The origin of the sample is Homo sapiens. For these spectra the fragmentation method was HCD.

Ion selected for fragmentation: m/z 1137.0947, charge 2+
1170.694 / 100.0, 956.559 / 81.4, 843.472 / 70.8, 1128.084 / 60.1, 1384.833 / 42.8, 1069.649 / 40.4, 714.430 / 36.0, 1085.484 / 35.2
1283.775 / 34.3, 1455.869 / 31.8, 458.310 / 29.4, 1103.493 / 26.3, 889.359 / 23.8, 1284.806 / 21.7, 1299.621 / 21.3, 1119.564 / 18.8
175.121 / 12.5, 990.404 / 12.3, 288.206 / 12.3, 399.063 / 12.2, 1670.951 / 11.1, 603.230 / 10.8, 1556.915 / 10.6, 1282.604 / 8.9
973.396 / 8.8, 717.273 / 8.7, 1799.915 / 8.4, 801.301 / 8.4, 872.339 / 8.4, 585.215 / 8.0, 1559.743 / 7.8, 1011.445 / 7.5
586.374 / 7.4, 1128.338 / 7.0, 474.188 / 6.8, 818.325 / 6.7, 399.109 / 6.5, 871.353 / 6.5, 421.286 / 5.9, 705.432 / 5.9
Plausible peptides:
1) DGTEAENTATLTLLEQQGLIR (prob. 0.99)
Modifications: none; Theoretical neutral mass: 2272.1547 Da; Mass error: +8.9 ppm; Bonds covered: 15 of 20; Source protein: Phosphoenolpyruvate carboxykinase [GTP], mitochondrial (PCK2, Q16822); Neutral mass: 2272.175 Da
Labelled peaks: y1 (175.12), y2 (288.21), y4 (458.31), b5 (474.19), b6-H2O (585.22), y5 (586.37), b6 (603.23), y6 (714.43), b7 (717.27), b8-NH3 (801.30), b8 (818.33), y7 (843.47), b9-H2O (871.35), b9-NH3 (872.34), b9 (889.36), y8 (956.56), b10-NH3 (973.40), b10 (990.40), y9 (1069.65), b11-H2O (1085.48), b11 (1103.49), prec-H2O(2+) (1128.08), y10 (1170.69), y11 (1283.78), b13-H2O (1299.62), y12 (1384.83), y13 (1455.87), y14 (1556.92), b15 (1559.74), y15 (1670.95)